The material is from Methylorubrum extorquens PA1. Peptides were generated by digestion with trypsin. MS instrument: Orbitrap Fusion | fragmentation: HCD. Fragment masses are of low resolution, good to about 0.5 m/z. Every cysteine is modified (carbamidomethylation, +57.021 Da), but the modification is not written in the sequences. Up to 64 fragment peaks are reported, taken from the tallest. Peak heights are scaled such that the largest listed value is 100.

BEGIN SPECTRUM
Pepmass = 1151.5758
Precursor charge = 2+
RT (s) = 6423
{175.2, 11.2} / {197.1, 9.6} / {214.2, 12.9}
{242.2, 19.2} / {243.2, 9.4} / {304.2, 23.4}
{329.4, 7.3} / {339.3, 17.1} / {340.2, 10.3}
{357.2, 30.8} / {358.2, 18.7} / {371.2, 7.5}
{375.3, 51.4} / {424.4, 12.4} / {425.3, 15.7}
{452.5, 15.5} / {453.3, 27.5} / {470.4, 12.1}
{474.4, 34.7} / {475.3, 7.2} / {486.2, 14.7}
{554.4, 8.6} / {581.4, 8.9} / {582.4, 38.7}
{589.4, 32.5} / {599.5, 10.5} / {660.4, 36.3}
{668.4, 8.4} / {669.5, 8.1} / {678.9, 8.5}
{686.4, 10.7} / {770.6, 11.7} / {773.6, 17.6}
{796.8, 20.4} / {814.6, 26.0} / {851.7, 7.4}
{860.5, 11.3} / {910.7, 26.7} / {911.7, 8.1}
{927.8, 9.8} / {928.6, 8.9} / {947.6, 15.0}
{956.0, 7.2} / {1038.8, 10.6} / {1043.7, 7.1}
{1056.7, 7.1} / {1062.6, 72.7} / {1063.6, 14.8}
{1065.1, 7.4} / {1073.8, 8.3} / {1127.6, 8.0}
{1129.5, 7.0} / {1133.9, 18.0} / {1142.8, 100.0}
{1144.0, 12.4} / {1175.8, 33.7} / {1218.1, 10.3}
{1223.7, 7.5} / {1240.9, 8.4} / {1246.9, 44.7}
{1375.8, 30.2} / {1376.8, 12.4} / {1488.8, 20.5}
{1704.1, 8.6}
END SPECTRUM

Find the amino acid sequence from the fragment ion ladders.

Neutral precursor mass: 2301.137 Da, from m/z 1151.5758 at charge 2+.

The y series is read from the C-terminus and starts from water plus a proton (19.018):
y1 175.2: +156.2 = R
y2 304.2: +129.0 = E
y3 375.3: +71.1 = A
y4 474.4: +99.1 = V
y5 589.4: +115.0 = D
y6 660.4: +71.0 = A
y7 773.6: +113.2 = L/I
y8 860.5: +86.9 = S
y9 947.6: +87.1 = S
y10 1062.6: +115.0 = D
y11 1175.8: +113.2 = L/I
y12 1246.9: +71.1 = A
y13 1375.8: +128.9 = E
y14 1488.8: +113.0 = L/I
y16 1704.1: +215.3 = a gap, perhaps K/Q + S, or N + T
The whole peptide (MH+) lies 598.0 above the last y ion, matching an unread stretch

b ladder from the N-terminus, baseline proton = 1.007:
b2 242.2: +241.2 = a gap, perhaps K/Q + L/I
b3 357.2: +115.0 = D
b4 470.4: +113.2 = L/I
b5 599.5: +129.1 = E
b6 686.4: +86.9 = S
b7 814.6: +128.2 = K/Q
b9 1056.7: +242.1 = a gap, perhaps E + L/I, or K/Q + N
b10 1127.6: +70.9 = A

Putting the steps together: [241.2]DLES(K/Q)LEALDSSLADVAER. This is not a full sequence. Each L may be isoleucine.

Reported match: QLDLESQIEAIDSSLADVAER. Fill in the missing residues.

- QL: calculated 241.143, observed 241.2
The peptide's calculated mass is 2301.134 Da.

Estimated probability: 99%
Matched peaks:
y1: 175.2
a2: 214.2
b2: 242.2
y2: 304.2
a3: 329.4
b3-H2O: 339.3
b3: 357.2
y3: 375.3
b4-H2O: 452.5
b4-NH3: 453.3
b4: 470.4
y4: 474.4
y4 isotope: 475.3
b5-H2O: 581.4
b5-NH3: 582.4
y5: 589.4
b5: 599.5
y6: 660.4
b6-H2O: 668.4
b6: 686.4
y7: 773.6
b7: 814.6
y8: 860.5
b8-NH3: 910.7
b8-NH3 isotope: 911.7
y9: 947.6
b9: 1056.7
y10: 1062.6
y10 isotope: 1063.6
b10: 1127.6
prec-H2O(2+): 1142.8
y11: 1175.8
b11-NH3: 1223.7
y12: 1246.9
y13: 1375.8
y13 isotope: 1376.8
y14: 1488.8
y16: 1704.1